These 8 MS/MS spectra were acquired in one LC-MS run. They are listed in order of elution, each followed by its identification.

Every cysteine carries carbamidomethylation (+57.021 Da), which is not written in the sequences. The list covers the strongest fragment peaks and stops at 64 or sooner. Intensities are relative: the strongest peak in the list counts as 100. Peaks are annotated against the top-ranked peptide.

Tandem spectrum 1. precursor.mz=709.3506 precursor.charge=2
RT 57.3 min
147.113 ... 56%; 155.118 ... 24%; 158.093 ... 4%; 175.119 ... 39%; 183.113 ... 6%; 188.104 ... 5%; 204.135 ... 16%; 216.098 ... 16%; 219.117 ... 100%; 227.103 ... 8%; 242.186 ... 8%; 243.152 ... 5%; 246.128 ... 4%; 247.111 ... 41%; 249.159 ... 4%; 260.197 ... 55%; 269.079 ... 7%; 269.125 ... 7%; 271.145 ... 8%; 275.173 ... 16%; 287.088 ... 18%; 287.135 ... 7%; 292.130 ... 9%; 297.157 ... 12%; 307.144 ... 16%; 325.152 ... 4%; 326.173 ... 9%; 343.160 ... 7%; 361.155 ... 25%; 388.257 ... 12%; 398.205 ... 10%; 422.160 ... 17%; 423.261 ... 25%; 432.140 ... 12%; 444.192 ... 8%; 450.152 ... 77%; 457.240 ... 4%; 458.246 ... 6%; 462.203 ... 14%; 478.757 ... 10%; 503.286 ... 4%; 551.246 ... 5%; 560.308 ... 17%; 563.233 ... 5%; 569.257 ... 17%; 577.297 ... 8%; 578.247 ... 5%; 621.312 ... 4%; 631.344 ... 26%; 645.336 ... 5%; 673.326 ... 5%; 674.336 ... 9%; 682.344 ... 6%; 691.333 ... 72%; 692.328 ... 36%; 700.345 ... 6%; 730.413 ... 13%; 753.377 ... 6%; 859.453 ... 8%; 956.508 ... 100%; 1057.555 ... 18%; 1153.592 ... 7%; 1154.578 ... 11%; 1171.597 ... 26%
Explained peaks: 147.113 y1+, 183.113 b2-CH4SO+, 188.104 internal NT-CO, 204.135 y2+, 216.098 internal NT, 219.117 a2+, 227.103 internal PE, 247.111 b2+, 275.173 y3+, 297.157 b3-CH4SO+, 326.173 internal PEV, 343.160 internal VAGD, 361.155 b3+, 388.257 y4+, 398.205 b4-CH4SO+, 444.192 b4-H2O+, 462.203 b4+, 478.757 y10++, 503.286 y5+, 560.308 y6+, 569.257 internal PEVAGD, 577.297 y12-H2O++, 631.344 y7+, 700.345 prec-H2O++, 730.413 y8+, 859.453 y9+, 956.508 y10+, 1057.555 y11+, 1153.592 y12-H2O+, 1154.578 y12-NH3+, 1171.597 y12+
Sequence: M[Oxidation]VNTPEVAGDIAGK (fairly high)
Precursor mass error: -3.7 ppm
Share of listed intensity explained: 55%
Backbone bonds with an ion: 12 of 13

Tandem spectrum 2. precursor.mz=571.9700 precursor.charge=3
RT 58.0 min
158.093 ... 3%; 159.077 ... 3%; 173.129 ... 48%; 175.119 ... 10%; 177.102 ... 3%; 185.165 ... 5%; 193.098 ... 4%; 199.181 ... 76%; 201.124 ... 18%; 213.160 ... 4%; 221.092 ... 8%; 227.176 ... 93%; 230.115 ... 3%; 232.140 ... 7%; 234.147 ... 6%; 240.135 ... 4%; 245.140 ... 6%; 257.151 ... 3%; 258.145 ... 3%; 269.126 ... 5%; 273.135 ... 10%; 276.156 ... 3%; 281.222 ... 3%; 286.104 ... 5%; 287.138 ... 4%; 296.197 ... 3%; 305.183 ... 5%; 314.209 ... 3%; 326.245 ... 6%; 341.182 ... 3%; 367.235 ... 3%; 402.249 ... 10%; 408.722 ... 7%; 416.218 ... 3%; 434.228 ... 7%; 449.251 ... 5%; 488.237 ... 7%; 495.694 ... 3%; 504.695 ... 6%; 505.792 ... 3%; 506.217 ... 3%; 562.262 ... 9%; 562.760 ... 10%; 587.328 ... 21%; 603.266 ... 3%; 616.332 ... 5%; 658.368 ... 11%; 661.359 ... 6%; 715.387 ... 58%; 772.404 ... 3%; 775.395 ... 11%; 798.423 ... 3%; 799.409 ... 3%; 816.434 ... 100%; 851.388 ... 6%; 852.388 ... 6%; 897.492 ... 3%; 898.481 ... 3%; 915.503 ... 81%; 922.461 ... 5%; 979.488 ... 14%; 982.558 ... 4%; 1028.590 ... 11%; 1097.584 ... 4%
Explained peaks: 173.129 a2+, 201.124 b2+, 258.145 y2-H2O+, 276.156 y2+, 341.182 internal KPD, 367.235 internal GPIV, 488.237 y4+, 616.332 y5+, 775.395 b15-H2O++, 982.558 y9+, 1097.584 y10+
Sequence: TVDTSIDGPIVKPDEK (fairly high)
Precursor mass error: +2.9 ppm
Share of listed intensity explained: 14%
Backbone bonds with an ion: 6 of 15
Likely interfering peptide: ILVTGAGQGIGR [z=2] - 175.119 y1+, 227.176 b2+, 232.140 y2+, 326.245 b3+, 402.249 y4+, 587.328 y6+, 658.368 y7+, 715.387 y8+, 816.434 y9+, 915.503 y10+, 1028.590 y11+

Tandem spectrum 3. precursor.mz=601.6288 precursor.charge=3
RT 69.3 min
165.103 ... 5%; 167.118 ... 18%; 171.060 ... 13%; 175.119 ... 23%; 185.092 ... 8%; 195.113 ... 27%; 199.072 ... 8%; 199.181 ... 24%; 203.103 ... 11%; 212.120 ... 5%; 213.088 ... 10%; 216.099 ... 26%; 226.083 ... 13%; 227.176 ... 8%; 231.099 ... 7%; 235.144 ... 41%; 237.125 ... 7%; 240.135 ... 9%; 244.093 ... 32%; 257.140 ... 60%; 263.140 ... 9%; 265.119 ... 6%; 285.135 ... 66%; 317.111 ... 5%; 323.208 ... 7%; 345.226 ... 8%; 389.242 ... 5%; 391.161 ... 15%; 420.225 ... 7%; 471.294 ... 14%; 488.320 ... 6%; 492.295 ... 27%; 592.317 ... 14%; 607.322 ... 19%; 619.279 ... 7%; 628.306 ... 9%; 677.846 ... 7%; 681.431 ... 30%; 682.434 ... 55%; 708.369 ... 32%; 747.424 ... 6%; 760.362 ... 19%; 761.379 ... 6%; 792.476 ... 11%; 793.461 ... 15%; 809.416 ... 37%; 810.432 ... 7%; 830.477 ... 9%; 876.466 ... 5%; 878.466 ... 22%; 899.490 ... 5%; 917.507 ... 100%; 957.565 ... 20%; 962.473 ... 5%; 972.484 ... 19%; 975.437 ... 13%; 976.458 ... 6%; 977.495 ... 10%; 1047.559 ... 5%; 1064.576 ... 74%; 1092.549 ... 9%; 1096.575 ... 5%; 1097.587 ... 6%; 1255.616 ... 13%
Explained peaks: 389.242 y3+, 628.306 y10++, 677.846 y11++, 747.424 y6+, 876.466 y7+, 1092.549 y9+, 1255.616 y10+
Sequence: DGIYVYDTETEKLEK (fairly high)
Precursor mass error: +1.3 ppm
Share of listed intensity explained: 5%
Backbone bonds with an ion: 6 of 14
Likely interfering peptide: ETYTTDFGIR [z=2] - 175.119 y1+, 231.099 b2+, 345.226 y3+, 492.295 y4+, 607.322 y5+, 708.369 y6+, 809.416 y7+, 972.484 y8+

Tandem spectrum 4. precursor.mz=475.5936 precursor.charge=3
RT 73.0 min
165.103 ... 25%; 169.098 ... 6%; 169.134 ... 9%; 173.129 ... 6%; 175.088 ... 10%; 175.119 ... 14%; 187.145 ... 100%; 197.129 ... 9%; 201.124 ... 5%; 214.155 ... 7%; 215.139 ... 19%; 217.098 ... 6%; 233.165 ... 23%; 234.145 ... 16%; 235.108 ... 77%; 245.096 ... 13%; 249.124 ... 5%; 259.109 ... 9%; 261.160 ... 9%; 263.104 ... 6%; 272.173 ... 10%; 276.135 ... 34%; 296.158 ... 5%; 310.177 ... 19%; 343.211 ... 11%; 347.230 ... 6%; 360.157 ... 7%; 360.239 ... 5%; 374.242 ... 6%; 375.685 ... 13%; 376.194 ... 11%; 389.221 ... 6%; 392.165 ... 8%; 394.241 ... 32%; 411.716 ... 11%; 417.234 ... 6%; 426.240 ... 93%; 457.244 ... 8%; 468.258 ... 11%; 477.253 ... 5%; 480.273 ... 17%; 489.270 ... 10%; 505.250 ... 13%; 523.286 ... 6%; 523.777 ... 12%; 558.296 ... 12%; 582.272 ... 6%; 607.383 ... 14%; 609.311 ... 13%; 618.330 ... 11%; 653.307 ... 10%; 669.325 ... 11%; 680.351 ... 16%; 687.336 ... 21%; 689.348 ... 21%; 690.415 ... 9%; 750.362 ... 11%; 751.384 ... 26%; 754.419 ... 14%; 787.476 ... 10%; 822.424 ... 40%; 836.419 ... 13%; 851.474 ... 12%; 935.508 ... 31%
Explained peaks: 175.119 y1+, 187.145 a2+, 197.129 b2-H2O+, 215.139 b2+, 272.173 y2+, 296.158 y5-H2O++, 343.211 y3+, 376.194 y7++, 389.221 internal LFQ, 411.716 y8++, 468.258 y9++, 480.273 y4+, 523.286 y10-H2O++, 523.777 y10-NH3++, 609.311 y5+, 680.351 y6+, 751.384 y7+, 822.424 y8+, 935.508 y9+
Sequence: TLFQLAAAEHAPR (high)
Precursor mass error: +1.2 ppm
Share of listed intensity explained: 35%
Backbone bonds with an ion: 10 of 12
Likely interfering peptide: VPM[Oxidation]FIISK [z=2] - 234.145 y2+, 347.230 y3+, 607.383 y5+, 754.419 y6+, 851.474 y7+

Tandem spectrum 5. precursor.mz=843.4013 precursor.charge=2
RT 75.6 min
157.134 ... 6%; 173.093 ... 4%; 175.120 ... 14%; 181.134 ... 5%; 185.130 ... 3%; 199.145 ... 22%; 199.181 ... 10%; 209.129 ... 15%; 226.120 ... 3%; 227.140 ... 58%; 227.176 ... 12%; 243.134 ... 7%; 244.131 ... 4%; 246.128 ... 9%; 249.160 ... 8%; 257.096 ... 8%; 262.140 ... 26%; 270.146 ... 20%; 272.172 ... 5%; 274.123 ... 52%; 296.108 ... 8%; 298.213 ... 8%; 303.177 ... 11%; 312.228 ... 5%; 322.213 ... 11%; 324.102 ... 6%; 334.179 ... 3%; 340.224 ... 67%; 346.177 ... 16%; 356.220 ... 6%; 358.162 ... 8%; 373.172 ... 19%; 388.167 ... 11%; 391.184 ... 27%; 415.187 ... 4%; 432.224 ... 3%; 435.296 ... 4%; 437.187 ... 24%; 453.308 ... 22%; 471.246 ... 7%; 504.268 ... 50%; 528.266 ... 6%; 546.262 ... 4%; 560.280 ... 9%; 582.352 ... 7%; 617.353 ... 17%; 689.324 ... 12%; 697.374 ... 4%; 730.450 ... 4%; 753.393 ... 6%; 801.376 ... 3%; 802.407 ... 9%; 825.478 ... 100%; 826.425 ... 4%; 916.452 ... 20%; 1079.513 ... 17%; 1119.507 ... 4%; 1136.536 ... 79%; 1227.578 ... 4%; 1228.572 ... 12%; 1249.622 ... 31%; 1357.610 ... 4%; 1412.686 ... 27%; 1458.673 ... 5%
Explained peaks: 175.120 y1+, 246.128 a2+, 274.123 b2+, 303.177 y2+, 334.179 internal YIG, 432.224 y3+, 437.187 b3+, 560.280 y4+, 689.324 y5+, 802.407 y6+, 916.452 y7+, 1079.513 y8+, 1119.507 y9-NH3+, 1136.536 y9+, 1249.622 y10+, 1412.686 y11+
Sequence: LCYIGYNIEQEQR (high)
Precursor mass error: +0.1 ppm
Share of listed intensity explained: 33%
Backbone bonds with an ion: 11 of 12

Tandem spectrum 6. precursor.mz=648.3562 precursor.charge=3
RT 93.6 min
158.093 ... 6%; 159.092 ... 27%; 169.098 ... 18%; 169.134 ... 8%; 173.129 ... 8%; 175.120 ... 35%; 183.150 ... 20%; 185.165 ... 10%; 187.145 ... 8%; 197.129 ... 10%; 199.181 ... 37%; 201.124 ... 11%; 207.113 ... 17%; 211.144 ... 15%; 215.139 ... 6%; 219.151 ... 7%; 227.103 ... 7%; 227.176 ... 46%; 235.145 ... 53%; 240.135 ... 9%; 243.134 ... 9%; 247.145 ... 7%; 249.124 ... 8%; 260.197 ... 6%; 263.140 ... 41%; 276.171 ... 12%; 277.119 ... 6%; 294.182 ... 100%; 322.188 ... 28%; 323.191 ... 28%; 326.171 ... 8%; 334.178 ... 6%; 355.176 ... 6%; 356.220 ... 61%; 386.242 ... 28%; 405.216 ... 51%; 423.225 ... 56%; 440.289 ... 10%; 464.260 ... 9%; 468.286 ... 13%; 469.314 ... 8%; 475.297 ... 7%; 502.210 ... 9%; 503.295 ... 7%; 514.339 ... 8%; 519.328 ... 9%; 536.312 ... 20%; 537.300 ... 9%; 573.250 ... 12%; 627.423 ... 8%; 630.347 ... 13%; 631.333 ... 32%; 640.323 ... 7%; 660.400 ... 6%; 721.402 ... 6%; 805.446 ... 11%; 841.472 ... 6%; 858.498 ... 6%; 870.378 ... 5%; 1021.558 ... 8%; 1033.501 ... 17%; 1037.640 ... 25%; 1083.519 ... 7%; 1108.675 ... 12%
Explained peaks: 159.092 immonium W, 201.124 y2-NH3+, 235.145 a2+, 240.135 internal APA, 263.140 b2+, 334.178 b3+, 355.176 internal PAW, 386.242 y4+, 514.339 y5+, 519.328 y10++, 537.300 y15+++, 573.250 internal PAWM[Oxidation]A, 627.423 y6+, 721.402 y13++, 805.446 y15++, 1037.640 y10+, 1108.675 y11+
Sequence: VYAPAWM[Oxidation]APEALLKPAAK (fairly high)
Precursor mass error: +4.2 ppm
Share of listed intensity explained: 25%
Backbone bonds with an ion: 8 of 17
Protein match: Protein kinase domain-containing protein (101744627, A0A8R2ALT0)
Protein's organism: Bombyx mori

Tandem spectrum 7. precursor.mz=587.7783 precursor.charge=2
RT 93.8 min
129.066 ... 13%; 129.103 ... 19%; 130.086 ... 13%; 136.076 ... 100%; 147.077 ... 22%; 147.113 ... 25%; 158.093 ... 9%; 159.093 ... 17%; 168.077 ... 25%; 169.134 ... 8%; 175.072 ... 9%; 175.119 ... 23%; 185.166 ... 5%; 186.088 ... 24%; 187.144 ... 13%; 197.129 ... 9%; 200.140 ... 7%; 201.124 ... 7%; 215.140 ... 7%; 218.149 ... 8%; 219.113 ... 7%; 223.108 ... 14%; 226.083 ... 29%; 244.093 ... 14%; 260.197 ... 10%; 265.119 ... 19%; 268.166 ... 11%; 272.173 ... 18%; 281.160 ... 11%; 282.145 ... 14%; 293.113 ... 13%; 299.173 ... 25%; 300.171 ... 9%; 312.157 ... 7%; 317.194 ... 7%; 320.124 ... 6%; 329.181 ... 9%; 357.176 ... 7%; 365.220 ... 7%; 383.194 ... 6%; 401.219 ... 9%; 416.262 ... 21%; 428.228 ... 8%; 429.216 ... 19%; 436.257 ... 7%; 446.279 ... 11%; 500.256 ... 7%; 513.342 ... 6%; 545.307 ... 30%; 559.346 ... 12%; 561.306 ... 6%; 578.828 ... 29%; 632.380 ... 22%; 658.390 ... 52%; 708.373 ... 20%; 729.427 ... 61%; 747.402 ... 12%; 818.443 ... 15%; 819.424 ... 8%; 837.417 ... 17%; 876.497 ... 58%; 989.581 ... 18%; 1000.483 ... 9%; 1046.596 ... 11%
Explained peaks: 129.103 y1-H2O+, 130.086 y1-NH3+, 136.076 immonium Y, 147.077 a2+, 147.113 y1+, 159.093 immonium W, 175.072 b2+, 260.197 y2+, 281.160 y4++, 320.124 b3-H2O+, 446.279 y3+, 561.306 y4+, 708.373 y5+, 837.417 y6+, 1000.483 y7+
Sequence: SSYEFDWLK (high)
Precursor mass error: +6.6 ppm
Share of listed intensity explained: 28%
Backbone bonds with an ion: 7 of 8
Protein match: Gamma-butyrobetaine dioxygenase (A0A8R2AH36)
Protein's organism: Bombyx mori
Likely interfering peptide: QGLFALEVAAR [z=2] - 175.119 y1+, 186.088 b2+, 299.173 b3+, 317.194 y3+, 416.262 y4+, 545.307 y5+, 658.390 y6+, 729.427 y7+, 876.497 y8+, 989.581 y9+, 1046.596 y10+

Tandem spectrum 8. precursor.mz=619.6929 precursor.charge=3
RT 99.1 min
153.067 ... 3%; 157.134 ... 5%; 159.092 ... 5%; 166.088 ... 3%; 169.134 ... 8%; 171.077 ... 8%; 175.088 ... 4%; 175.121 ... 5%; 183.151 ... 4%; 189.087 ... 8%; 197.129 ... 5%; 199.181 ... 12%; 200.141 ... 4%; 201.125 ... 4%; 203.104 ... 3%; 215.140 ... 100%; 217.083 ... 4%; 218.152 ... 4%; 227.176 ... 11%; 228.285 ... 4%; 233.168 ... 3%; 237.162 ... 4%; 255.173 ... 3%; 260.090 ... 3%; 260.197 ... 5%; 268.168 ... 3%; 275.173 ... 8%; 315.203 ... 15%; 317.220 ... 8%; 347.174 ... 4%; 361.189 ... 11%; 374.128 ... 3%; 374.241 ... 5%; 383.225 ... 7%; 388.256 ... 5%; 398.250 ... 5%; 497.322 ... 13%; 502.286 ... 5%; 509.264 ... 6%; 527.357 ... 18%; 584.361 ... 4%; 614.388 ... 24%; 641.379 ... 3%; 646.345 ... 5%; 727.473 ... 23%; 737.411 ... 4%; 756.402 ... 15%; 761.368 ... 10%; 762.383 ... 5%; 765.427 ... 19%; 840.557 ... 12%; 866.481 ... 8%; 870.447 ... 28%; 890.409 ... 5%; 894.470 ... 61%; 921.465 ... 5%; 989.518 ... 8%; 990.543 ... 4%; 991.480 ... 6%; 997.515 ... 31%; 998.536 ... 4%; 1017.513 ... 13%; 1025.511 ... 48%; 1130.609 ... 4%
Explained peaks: 260.090 internal SGD, 260.197 y2+, 268.168 internal PLG, 317.220 y3+, 398.250 b4+, 497.322 b5+, 509.264 b10++, 527.357 y5+, 584.361 b6+, 614.388 y6+, 641.379 b7+, 727.473 y7+, 756.402 b8+, 840.557 y8+, 870.447 b9+, 989.518 a10+, 1017.513 b10+, 1130.609 b11+
Sequence: RVAAVSGDNFLISPLGLK (high)
Precursor mass error: +2.6 ppm
Share of listed intensity explained: 28%
Backbone bonds with an ion: 12 of 17
Protein match: Serpin domain-containing protein (693100, A0A8R2QXL9)
Protein's organism: Bombyx mori

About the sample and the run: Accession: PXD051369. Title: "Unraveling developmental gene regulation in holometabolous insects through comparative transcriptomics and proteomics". The material is from Bombyx mori. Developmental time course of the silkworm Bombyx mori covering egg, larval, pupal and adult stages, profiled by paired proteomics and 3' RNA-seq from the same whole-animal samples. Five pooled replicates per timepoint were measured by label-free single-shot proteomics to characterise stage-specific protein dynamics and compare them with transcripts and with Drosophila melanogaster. Experimental condition: material: whole animal; time: pupa, day 3 post-pupation; stage: pupa. Proteins were cut into peptides with trypsin. Setup: Orbitrap Exploris 480, HCD.